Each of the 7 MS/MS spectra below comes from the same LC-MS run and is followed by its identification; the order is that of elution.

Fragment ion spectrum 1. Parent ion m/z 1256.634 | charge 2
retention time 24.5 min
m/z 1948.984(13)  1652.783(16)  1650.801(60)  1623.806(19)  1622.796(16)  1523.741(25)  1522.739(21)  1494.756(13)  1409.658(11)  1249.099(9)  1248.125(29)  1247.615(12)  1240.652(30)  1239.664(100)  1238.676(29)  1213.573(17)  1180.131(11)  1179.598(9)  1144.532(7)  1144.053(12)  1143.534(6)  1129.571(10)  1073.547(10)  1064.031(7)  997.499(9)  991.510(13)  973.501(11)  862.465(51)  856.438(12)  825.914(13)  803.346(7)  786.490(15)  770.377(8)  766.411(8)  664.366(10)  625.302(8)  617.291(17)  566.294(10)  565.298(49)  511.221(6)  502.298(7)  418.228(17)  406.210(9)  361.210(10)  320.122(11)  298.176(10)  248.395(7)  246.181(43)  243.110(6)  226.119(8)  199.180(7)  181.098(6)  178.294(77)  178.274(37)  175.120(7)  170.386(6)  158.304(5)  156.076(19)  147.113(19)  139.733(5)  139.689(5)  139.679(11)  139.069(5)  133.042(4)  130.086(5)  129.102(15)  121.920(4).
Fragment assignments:
y1: 147.113
y2: 246.181
y3: 361.210
y4: 418.228
y5: 565.298
y6: 664.366
y8: 862.465
b14: 1409.658
b15: 1522.739
b16: 1650.801
b16²⁺: 825.914
y1-H2O: 129.102
y1-NH3: 130.086
y9-NH3: 973.501
y19-H2O²⁺: 997.499
a2: 199.180
a15: 1494.756
parent-NH3²⁺: 1248.125
int GGGA: 243.110
int PTV: 298.176
int FGD: 320.122
int PTVFGD: 617.291
imm(C(cam)): 133.042
b15 isotope: 1523.741
Best match: LLC[Carbamidomethyl]GGGAAADRGYFIQPTVFGDVK (confidence 90%)

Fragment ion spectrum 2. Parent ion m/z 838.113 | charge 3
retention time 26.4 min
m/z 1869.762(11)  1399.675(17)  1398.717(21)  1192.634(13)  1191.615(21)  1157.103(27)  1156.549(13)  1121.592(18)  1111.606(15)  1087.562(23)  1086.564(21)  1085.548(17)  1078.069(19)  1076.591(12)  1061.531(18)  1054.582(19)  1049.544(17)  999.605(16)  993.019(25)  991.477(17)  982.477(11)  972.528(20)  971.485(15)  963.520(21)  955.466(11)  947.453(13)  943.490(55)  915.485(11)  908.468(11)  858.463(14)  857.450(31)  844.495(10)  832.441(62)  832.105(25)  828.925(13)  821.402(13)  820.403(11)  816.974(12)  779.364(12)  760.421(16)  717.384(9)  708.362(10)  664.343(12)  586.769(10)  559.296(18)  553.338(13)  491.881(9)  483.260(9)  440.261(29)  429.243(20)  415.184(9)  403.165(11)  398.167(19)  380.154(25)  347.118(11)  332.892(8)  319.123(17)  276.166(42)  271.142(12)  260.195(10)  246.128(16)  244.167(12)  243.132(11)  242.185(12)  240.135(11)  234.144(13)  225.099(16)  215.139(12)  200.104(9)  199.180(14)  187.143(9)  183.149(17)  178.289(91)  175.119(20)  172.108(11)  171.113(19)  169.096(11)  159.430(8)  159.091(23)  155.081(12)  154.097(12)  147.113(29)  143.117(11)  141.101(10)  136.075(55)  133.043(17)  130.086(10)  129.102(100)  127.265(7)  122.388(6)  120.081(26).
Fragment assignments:
y1: 147.113
y2: 260.195
y3²⁺: 187.143
y17²⁺: 943.490
y18²⁺: 993.019
y20²⁺: 1078.069
y21²⁺: 1121.592
y22²⁺: 1157.103
y23²⁺: 1192.634
b2: 200.104
b3: 271.142
y1-H2O: 129.102
y1-NH3: 130.086
y2-H2O: 242.185
b5-NH3: 398.167
b19-H2O²⁺: 947.453
b21-H2O²⁺: 1061.531
a2: 172.108
parent-H2O³⁺: 832.105
parent-NH3³⁺: 832.441
imm(C(cam)): 133.043
Best match: QAASGLVGQENAREAC[Carbamidomethyl]GVIVELIK (confidence 90%)

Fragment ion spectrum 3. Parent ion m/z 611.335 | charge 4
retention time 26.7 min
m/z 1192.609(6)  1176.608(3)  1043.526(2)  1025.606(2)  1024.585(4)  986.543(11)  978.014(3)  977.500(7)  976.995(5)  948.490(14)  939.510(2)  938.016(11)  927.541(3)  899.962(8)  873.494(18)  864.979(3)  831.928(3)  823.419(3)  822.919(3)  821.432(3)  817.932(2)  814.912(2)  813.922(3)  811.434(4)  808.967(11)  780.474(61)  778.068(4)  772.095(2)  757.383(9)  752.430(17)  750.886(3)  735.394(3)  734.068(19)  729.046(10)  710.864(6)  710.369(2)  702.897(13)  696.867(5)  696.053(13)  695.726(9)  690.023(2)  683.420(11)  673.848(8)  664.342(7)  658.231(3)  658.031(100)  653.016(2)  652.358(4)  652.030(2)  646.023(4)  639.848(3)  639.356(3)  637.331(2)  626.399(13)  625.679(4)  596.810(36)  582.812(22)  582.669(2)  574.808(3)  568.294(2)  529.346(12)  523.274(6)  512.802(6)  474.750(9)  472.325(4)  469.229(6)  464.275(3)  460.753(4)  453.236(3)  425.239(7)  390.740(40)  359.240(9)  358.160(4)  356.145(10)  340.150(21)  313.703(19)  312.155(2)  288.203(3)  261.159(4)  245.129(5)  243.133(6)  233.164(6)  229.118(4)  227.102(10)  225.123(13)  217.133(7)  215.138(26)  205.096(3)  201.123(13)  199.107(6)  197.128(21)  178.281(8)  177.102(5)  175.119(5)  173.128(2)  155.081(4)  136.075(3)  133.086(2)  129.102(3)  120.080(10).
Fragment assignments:
y1: 175.119
y2: 288.203
y3: 359.240
y4: 472.325
y5: 529.346
y6: 626.399
y6²⁺: 313.703
y7: 683.420
y8: 780.474
y8²⁺: 390.740
y9: 927.541
y9²⁺: 464.275
y10: 1024.585
y10²⁺: 512.802
y13²⁺: 702.897
y14²⁺: 752.430
y15²⁺: 808.967
y16²⁺: 873.494
y16³⁺: 582.669
y17²⁺: 938.016
y17³⁺: 625.679
y18²⁺: 986.543
y18³⁺: 658.031
y19³⁺: 695.726
y20³⁺: 734.068
b2: 243.133
b3: 358.160
b5: 568.294
b14²⁺: 831.928
y16-NH3²⁺: 864.979
b2-H2O: 225.123
b3-H2O: 340.150
b4-H2O: 453.236
b14-H2O²⁺: 822.919
b14-NH3²⁺: 823.419
b16-H2O²⁺: 899.962
b17-H2O²⁺: 948.490
b18-H2O²⁺: 976.995
a2: 215.138
int PG: 155.081
int PE-CO: 199.107
int LD-CO: 201.123
int PF-CO: 217.133
int PE: 227.102
int LD: 229.118
int PF: 245.129
int PEE: 356.145
int LPEE: 469.229
imm(F): 120.080
b18-H2O²⁺ isotope: 977.500
Best match: ELDLPEELVSRHPFPGPGLAIR (confidence 99%)

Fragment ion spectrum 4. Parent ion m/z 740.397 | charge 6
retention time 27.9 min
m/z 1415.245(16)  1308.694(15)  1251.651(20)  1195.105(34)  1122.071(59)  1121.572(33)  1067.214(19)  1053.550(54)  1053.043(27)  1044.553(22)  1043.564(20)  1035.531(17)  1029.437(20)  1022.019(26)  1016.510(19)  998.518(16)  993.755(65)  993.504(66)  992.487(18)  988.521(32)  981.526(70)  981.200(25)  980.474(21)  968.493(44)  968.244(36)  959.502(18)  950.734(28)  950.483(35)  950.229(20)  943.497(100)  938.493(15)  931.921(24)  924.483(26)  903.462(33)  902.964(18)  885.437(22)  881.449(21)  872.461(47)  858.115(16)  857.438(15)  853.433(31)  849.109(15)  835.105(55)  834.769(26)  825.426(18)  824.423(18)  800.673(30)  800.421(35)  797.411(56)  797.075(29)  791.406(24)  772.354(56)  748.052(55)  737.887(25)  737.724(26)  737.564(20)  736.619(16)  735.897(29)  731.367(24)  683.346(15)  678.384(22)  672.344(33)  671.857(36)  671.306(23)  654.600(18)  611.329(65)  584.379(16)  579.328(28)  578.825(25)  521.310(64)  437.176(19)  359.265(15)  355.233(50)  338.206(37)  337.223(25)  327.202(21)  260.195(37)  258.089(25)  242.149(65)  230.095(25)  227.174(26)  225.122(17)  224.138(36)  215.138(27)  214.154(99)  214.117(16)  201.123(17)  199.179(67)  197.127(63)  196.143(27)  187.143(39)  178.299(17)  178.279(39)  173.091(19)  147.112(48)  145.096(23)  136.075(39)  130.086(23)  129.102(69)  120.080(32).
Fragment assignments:
y1: 147.112
y2: 260.195
y3: 359.265
y5: 584.379
y9²⁺: 521.310
y10²⁺: 578.825
y12²⁺: 671.857
y13²⁺: 735.897
y15²⁺: 881.449
y17²⁺: 988.521
y18²⁺: 1053.043
y19²⁺: 1121.572
y19³⁺: 748.052
y20²⁺: 1195.105
y20³⁺: 797.075
y21²⁺: 1251.651
y21³⁺: 834.769
y22³⁺: 872.461
y24³⁺: 924.483
y25³⁺: 943.497
y26³⁺: 981.200
b2: 242.149
b3: 355.233
b18²⁺: 968.493
y1-H2O: 129.102
y1-NH3: 130.086
y14-NH3²⁺: 791.406
y18-NH3²⁺: 1044.553
b2-H2O: 224.138
b2-NH3: 225.122
b3-H2O: 337.223
b3-NH3: 338.206
b8-NH3: 853.433
b11-H2O²⁺: 611.329
b15-NH3²⁺: 825.426
b17-H2O²⁺: 902.964
b17-NH3²⁺: 903.462
b18-H2O²⁺: 959.502
a2: 214.154
parent-NH3⁶⁺: 737.564
int TA-CO: 145.096
int TA: 173.091
int LT-CO: 187.143
int LT-H2O: 197.127
int LL-CO: 199.179
int VN: 214.117
int LT: 215.138
int LL: 227.174
int PC[Carbamidomethyl]-CO: 230.095
int PC[Carbamidomethyl]: 258.089
int IGGV: 327.202
imm(F): 120.080
imm(Y): 136.075
y10²⁺ isotope: 579.328
y20³⁺ isotope: 797.411
y21³⁺ isotope: 835.105
y26³⁺ isotope: 981.526
y18²⁺ isotope: 1053.550
y19²⁺ isotope: 1122.071
Best match: QLLLTADDRVNPC[Carbamidomethyl]IGGVILFHETLYQKADDGRPFPQVIK (confidence 99%)

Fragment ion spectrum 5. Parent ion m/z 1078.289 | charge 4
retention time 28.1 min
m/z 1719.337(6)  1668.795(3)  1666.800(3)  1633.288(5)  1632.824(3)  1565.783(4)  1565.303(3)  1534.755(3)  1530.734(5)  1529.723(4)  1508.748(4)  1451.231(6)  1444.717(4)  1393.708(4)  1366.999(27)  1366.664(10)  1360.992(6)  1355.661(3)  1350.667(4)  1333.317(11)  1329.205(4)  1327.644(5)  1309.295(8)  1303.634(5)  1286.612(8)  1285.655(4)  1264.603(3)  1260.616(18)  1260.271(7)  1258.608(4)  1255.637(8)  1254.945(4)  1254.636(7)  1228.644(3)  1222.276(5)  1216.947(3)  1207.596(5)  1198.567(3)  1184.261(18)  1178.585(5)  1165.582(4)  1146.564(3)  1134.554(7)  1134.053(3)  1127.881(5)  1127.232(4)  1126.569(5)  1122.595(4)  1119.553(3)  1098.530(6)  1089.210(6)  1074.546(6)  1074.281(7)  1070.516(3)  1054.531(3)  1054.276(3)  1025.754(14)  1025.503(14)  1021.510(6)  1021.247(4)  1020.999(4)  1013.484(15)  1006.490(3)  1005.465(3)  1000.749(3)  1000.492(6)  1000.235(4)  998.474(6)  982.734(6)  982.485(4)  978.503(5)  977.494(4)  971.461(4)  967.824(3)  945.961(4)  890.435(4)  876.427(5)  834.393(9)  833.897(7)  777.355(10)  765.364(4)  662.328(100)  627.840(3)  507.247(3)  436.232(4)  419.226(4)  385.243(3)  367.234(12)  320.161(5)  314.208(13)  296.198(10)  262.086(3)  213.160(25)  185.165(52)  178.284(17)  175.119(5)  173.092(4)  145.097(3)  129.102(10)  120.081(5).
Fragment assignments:
y1: 175.119
y3: 436.232
y5: 662.328
y6: 777.355
y7: 876.427
y8: 1013.484
y8²⁺: 507.247
y9: 1126.569
y10²⁺: 627.840
y12: 1529.723
y12²⁺: 765.364
y13: 1666.800
y13²⁺: 833.897
y14²⁺: 890.435
y16²⁺: 998.474
y18²⁺: 1098.530
y19²⁺: 1134.053
y20²⁺: 1207.596
y22²⁺: 1286.612
y23²⁺: 1350.667
y28²⁺: 1633.288
y28³⁺: 1089.210
y29³⁺: 1127.232
y32³⁺: 1222.276
y33³⁺: 1260.271
y34³⁺: 1309.295
y36³⁺: 1366.664
b2: 213.160
b3: 314.208
b4: 385.243
b32³⁺: 1178.585
b33³⁺: 1216.947
y15-H2O²⁺: 945.961
y20-H2O²⁺: 1198.567
b3-H2O: 296.198
b4-H2O: 367.234
b11-NH3: 1165.582
a2: 185.165
int TA-CO: 145.097
int TA: 173.092
int TAF: 320.161
imm(F): 120.081
y13²⁺ isotope: 834.393
y19²⁺ isotope: 1134.554
y33³⁺ isotope: 1260.616
y36³⁺ isotope: 1366.999
y12 isotope: 1530.734
Best match: VITAFNDGLNHLDSLKGTFASLSELHC[Carbamidomethyl]DKLHVDPENFR (confidence 99%)

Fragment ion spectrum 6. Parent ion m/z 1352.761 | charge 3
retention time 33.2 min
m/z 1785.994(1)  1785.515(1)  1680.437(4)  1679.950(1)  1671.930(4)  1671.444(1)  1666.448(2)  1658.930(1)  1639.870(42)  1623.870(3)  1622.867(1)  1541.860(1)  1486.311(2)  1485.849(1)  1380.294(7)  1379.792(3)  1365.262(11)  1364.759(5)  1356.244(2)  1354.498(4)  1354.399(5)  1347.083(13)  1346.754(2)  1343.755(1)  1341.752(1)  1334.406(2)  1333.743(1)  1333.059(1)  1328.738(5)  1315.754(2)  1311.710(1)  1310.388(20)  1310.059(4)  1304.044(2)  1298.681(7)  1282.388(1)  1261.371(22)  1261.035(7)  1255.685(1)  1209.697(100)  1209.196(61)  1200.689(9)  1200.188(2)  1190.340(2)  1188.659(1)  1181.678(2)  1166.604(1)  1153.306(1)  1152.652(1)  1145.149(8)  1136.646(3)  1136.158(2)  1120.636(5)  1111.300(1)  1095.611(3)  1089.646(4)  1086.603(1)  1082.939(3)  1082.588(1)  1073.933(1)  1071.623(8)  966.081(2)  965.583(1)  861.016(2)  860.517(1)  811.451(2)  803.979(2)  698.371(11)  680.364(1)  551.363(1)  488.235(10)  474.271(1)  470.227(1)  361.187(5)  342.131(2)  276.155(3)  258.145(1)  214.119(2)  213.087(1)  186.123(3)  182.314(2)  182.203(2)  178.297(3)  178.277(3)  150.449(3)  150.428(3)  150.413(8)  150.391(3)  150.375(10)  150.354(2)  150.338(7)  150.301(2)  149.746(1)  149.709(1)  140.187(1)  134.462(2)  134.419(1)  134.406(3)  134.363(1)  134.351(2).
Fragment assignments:
y2: 276.155
y4: 488.235
y6: 698.371
y7: 811.451
y10: 1200.689
y11: 1328.738
y21²⁺: 1209.196
y24²⁺: 1379.792
y26²⁺: 1485.849
y29²⁺: 1671.444
b2: 214.119
b3: 361.187
b4: 474.271
b10: 1086.603
b12: 1298.681
b15: 1639.870
b20²⁺: 1095.611
b25²⁺: 1364.759
b28²⁺: 1541.860
b30²⁺: 1679.950
y2-H2O: 258.145
y4-H2O: 470.227
y6-H2O: 680.364
y11-NH3: 1311.710
y21-H2O²⁺: 1200.188
b15-NH3: 1622.867
b25-NH3²⁺: 1356.244
a2: 186.123
parent-H2O³⁺: 1346.754
parent-NH3³⁺: 1347.083
int PDE: 342.131
int PAILR: 551.363
y21²⁺ isotope: 1209.697
b25²⁺ isotope: 1365.262
y24²⁺ isotope: 1380.294
Best match: NVFIIGATNRPDIIDPAILRPGRLDQLIYIPLPDEK (confidence 90%)

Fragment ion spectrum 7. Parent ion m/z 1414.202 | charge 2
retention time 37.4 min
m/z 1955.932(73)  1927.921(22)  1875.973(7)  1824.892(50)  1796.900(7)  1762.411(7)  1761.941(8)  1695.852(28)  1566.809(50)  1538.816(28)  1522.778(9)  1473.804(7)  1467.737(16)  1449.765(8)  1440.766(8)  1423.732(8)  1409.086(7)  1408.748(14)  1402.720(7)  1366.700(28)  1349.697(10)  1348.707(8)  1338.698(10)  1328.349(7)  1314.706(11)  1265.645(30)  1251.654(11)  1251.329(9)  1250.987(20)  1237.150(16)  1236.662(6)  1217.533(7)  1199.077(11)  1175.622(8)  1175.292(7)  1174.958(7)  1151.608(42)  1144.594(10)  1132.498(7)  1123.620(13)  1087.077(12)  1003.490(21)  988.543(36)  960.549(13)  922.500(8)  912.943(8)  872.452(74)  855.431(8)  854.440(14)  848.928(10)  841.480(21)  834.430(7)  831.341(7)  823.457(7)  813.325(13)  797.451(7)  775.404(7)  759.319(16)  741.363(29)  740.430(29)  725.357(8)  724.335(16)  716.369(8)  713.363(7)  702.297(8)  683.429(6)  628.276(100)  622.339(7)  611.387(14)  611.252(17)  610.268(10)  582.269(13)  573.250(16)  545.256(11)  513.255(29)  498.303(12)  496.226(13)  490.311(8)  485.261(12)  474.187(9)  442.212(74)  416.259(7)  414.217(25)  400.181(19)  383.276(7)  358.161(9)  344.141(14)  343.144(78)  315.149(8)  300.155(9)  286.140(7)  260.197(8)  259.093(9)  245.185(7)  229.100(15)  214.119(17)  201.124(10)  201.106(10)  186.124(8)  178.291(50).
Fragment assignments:
y2: 245.185
y7: 775.404
y8: 872.452
y9: 1003.490
b3: 383.276
b4: 498.303
b5: 611.387
b6: 740.430
b7: 841.480
b8: 988.543
b9: 1151.608
b10: 1265.645
b11: 1366.700
b12: 1467.737
b13: 1566.809
b14: 1695.852
b15: 1824.892
b15²⁺: 912.943
b16: 1955.932
b20²⁺: 1199.077
y8-H2O: 854.440
y8-NH3: 855.431
b7-H2O: 823.457
a8: 960.549
a11: 1338.698
a13: 1538.816
a15: 1796.900
int VAD: 286.140
int ADL: 300.155
int PMN: 343.144
int DIE: 358.161
int NVAD: 400.181
int PMNV: 442.212
int PMNVAD: 628.276
Best match: ILRDIETFYNTTVEEMPMNVADLI (confidence 99%)

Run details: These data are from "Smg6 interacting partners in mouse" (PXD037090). Sample species: Mus musculus. Recorded for this sample: material: chromatoid body from testis; genotype: Smg6 germ-cell conditional knockout (Ngn3-Cre); extract: DDX4 immunoprecipitation (chromatoid body isolation). Proteins were proteolysed with trypsin. Precursors were fragmented using HCD; instrument: LTQ Orbitrap Elite.